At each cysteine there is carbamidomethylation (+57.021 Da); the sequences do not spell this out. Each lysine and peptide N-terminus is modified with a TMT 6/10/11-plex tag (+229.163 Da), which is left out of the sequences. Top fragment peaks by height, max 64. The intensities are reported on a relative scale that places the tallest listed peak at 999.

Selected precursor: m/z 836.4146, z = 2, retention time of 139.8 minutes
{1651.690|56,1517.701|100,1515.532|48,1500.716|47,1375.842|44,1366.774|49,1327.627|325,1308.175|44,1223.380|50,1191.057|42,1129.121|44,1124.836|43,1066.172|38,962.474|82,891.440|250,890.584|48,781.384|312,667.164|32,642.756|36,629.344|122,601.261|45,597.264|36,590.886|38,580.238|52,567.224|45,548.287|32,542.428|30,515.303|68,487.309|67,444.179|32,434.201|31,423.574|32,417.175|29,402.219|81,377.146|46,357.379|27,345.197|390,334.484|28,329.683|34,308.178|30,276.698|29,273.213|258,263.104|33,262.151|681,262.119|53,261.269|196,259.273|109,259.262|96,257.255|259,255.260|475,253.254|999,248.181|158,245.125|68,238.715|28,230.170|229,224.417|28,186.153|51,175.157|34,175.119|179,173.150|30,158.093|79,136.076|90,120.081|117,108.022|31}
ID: N[Deamidated]GINFDALYGDSR (confidence 99%)
Mods: deamidation on N1
Calculated mass: 1670.8103 Da
Precursor error: +2.6 ppm
Share of listed intensity explained: 47%
Measured neutral mass: 1670.815 Da
Fragment ions: 120.08 = imm(F); 136.08 = imm(Y); 158.09 = y1-NH3; 175.12 = y1; 230.17 = intact tag; 245.13 = y2-NH3; 262.12 = internal-NF; 262.15 = y2; 263.10 = internal-FD; 345.20 = b1; 377.15 = internal-NFD; 402.22 = b2; 417.18 = y4-NH3; 434.20 = y4; 487.31 = a3; 515.30 = b3; 580.24 = y5-NH3; 597.26 = y5; 629.34 = b4; 781.38 = y7; 891.44 = b6; 962.47 = b7; 1327.63 = y12

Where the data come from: Sample: Mytilus galloprovincialis. Sample details: run type: fraction series; material: hemocytes; tmt mix: 5 control and 5 Vibrio splendidus infected pools; fraction: high pH fraction 3. The protease here was trypsin. Spectra were acquired on LTQ Orbitrap Elite.